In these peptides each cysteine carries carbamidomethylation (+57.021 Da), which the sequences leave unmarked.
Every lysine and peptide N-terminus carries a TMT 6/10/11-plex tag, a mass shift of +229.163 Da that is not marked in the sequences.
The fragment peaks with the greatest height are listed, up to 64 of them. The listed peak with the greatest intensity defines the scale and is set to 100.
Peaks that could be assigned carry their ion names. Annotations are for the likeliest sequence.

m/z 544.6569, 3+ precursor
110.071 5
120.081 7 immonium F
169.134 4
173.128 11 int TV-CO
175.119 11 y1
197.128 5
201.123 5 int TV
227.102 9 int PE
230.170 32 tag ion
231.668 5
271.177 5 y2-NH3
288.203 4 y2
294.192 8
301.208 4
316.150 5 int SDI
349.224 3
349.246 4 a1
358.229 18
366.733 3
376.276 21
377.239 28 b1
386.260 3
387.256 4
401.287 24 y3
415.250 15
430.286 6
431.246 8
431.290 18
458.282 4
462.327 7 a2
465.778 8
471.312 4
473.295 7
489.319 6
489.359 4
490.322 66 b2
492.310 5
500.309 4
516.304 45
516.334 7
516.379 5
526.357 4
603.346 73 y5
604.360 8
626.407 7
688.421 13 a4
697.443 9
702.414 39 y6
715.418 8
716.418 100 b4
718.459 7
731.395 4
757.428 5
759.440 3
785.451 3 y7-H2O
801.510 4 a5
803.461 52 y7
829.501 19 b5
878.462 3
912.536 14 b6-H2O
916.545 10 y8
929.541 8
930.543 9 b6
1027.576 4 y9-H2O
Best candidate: FIPEITVSDILR
Assignment confidence: 99%
Modified residues: only the fixed ones; Chemical formula: C73[13C]4H127N16[15N]O21; Mass error: -0.5 ppm; Taxon: Felis catus; Order not shown by the fragments: P3-E4, S8-D9

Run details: organism=Felis catus. The protease used was trypsin. Instrument | Orbitrap Fusion Lumos.